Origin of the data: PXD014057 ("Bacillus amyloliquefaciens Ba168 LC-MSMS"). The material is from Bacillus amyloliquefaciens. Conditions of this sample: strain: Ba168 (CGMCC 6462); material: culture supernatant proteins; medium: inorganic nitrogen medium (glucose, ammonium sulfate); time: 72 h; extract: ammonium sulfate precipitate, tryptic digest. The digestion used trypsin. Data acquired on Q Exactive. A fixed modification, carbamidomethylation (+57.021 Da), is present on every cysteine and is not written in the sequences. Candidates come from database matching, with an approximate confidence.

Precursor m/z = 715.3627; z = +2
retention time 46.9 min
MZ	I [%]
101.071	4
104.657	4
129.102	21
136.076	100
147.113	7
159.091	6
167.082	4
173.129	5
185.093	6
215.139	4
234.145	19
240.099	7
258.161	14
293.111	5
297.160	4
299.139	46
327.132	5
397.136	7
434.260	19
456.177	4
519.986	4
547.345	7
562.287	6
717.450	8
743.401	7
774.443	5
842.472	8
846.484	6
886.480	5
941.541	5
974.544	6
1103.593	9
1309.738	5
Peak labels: y1 +K = 147.113, y2 +S = 234.145, y4 +TV = 434.260, y5 +I = 547.345, y7 +GL = 717.450, y8 +E = 846.484, y9 +Q = 974.544, y10 +E = 1103.593, b2 +YY = 327.132, b3 +E = 456.177, y1-H2O = 129.102, a2 = 299.139, int. IT = 215.139, int. YE = 293.111, Q immonium = 101.071, Y immonium = 136.076
Proposed peptide: YYEQEGLITVSK
Conf.: 99%
Other possibilities: -
Molecular formula: C65H100N14O22 | Intensity explained: 72% | Bond coverage: 8 of 11 | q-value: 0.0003 | Measured neutral mass: 1428.711 Da